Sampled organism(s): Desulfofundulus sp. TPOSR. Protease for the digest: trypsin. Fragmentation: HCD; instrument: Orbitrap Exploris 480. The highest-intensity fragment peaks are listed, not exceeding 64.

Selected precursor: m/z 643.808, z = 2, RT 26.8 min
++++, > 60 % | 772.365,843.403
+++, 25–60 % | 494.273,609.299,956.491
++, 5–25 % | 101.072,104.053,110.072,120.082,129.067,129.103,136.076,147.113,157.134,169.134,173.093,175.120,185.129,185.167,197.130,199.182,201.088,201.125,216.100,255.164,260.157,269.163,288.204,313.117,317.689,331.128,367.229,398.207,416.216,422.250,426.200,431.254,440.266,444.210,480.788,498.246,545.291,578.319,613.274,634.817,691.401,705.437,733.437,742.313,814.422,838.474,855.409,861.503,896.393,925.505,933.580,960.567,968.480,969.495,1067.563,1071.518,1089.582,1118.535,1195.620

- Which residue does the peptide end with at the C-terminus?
  The residue is arginine (R).

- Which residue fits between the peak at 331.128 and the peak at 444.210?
  The gap is 113.082, which matches leucine or isoleucine (L/I), residue mass 113.084.

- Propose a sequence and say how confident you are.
  AGSDLAYDTAFR [99%]

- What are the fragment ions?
  y1 = 175.120; y4 = 494.273; y5 = 609.299; y6 = 772.365; y7 = 843.403; y8 = 956.491; y9 = 1071.518; b2 = 129.067; b3 = 216.100; b4 = 331.128; b5 = 444.210; b4-H2O = 313.117; b5-H2O = 426.200; a2 = 101.072; a5 = 416.216; int LA-CO = 157.134; int TA = 173.093; int LA = 185.129; immonium F = 120.082; immonium Y = 136.076

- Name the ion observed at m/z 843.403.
  m/z 843.403, ion y7, the last 7 residues (AYDTAFR), charge 1+.

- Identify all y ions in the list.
  y1, y4, y5, y6, y7, y8 and y9.

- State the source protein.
  CoA-binding protein (GFC01_05605, A0A6N7IP32, Desulfofundulus thermobenzoicus), residues 259 to 270; number of other genes with the same peptide: 1.

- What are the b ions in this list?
  b2, b3, b4 and b5.